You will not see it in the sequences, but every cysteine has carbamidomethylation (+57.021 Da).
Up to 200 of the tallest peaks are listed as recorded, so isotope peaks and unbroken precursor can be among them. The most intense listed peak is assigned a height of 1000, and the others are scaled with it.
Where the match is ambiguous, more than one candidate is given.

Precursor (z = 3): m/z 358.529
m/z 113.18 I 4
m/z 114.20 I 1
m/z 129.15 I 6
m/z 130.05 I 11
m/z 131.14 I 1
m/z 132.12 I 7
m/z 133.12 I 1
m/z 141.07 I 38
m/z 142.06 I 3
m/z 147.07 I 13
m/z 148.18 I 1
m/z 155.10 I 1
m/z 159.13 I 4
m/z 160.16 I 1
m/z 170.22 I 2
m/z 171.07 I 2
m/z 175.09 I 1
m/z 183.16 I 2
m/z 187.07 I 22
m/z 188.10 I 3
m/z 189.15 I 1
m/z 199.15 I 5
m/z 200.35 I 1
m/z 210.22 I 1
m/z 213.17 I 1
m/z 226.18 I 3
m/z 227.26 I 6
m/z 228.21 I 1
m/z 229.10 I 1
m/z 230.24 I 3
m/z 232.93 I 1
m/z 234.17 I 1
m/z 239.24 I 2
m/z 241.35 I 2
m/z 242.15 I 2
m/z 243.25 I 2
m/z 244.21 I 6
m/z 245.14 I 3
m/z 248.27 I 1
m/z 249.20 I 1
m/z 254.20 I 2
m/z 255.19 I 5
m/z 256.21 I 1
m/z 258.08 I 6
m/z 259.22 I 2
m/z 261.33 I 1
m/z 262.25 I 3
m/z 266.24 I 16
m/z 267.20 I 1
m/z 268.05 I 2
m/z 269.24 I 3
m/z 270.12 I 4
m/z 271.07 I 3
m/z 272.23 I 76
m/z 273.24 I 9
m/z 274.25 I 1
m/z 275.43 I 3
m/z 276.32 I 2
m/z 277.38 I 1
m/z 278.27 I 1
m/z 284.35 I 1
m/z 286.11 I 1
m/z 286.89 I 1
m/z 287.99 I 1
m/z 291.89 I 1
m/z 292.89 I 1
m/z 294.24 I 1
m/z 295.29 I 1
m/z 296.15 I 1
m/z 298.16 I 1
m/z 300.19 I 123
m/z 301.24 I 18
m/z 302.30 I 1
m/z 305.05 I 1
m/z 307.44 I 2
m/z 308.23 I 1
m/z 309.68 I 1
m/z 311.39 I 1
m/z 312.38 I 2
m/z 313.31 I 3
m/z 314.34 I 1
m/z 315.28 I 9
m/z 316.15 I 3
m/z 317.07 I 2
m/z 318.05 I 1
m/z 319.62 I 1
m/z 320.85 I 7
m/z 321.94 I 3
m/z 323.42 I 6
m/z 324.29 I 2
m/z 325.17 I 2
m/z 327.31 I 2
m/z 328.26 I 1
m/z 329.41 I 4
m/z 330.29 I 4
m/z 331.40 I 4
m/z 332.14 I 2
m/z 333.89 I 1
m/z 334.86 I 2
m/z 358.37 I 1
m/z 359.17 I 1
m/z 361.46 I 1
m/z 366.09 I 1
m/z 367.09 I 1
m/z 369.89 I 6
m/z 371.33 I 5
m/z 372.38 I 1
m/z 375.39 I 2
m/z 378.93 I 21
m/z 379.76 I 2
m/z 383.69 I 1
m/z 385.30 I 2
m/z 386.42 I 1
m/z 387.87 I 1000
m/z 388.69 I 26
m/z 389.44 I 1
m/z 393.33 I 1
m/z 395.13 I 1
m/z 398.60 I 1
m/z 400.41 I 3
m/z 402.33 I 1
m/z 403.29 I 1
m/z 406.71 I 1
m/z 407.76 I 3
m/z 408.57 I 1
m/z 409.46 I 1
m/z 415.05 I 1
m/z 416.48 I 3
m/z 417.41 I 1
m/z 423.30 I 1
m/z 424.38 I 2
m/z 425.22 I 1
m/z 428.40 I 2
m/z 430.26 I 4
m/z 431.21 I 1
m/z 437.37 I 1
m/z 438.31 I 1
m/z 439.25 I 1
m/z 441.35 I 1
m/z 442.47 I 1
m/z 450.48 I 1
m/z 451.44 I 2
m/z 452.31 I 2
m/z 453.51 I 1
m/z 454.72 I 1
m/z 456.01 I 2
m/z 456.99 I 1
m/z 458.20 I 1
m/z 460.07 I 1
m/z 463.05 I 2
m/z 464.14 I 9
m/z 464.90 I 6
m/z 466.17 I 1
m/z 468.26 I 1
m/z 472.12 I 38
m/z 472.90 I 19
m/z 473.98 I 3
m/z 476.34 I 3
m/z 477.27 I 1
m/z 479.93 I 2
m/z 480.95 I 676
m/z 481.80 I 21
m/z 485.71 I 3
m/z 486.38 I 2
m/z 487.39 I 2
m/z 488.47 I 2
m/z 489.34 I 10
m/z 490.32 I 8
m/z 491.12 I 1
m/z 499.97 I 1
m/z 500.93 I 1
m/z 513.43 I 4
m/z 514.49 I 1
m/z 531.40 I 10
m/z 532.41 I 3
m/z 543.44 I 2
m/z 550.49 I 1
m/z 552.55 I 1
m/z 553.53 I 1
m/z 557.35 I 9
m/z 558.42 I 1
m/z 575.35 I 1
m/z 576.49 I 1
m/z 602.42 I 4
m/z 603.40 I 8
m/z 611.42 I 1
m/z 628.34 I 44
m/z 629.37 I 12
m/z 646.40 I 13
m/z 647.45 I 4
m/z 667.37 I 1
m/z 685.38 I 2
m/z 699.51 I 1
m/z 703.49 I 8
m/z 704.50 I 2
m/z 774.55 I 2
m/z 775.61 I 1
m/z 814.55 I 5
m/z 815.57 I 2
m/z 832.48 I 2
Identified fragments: y7++ = 387.87, y8++ = 480.95, b2 = 300.19, y5-H2O = 628.34, y7-H2O++ = 378.93, y5-H2O isotope = 629.37
Call: IWAGDRLDK
Confidence in the match: very strong, 99%
Alternatives: -
Modifications: none
Formula: C48H76N14O14
Calculated monoisotopic mass: 1072.5665 Da
Explained intensity: 72%
Bond coverage: 2 of 8
From protein: Mannnose-6 phosphate isomerase (pmi, Q600G3)
Protein positions: 22-30
Order not shown by the fragments: A3-K9

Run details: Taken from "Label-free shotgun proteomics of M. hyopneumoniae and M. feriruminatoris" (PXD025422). The study's record names Mesomycoplasma hyopneumoniae 232 and Mycoplasma feriruminatoris. Recorded for this sample: strain: 232; material: cells; medium: Hayflick medium without glucose with 0.5% sodium pyruvate; time: 48 h growth. The enzyme used for digestion was trypsin. Recorded with CID fragmentation (instrument: LTQ Orbitrap Velos). MS2 resolution: low (0.5 m/z tolerance).